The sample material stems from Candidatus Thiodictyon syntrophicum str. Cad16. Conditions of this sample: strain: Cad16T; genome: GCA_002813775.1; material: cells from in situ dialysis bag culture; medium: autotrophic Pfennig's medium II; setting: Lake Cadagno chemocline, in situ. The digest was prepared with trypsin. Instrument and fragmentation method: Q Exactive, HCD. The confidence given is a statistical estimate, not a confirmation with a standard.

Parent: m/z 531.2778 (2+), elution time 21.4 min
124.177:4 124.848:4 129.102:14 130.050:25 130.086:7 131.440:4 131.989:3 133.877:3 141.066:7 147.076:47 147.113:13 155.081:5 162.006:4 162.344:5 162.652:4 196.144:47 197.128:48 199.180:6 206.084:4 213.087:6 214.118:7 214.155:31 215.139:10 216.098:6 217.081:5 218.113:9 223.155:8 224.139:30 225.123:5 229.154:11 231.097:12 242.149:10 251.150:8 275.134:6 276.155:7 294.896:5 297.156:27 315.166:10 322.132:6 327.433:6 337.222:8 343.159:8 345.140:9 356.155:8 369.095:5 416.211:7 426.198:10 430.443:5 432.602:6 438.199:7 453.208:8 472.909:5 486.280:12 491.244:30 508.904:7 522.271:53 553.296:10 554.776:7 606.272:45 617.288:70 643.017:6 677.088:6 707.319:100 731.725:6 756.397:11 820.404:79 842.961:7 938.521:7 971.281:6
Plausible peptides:
  QLLTDNTEK [0.99]
Mods: none
Chemical formula: C44H76N12O18
Monoisotopic mass: 1060.5401 Da
Error: +0.9 ppm
Bond coverage: 6 of 8
Measured neutral mass: 1060.541 Da
Fragment annotation:
707.319	y6
820.404	y7
522.271	parent-H2O²⁺
197.128	int. LT-H2O
606.272	y5
214.155	a2
224.139	b2-H2O
491.244	y4
129.102	y1-H2O
147.113	y1
231.097	int. TE
553.296	b5-H2O
215.139	int. LT
242.149	b2
345.140	int. NTE
337.222	b3-H2O
130.086	y1-NH3
276.155	y2
216.098	int. NT
213.087	int. TE-H2O
217.081	int. TD
225.123	b2-NH3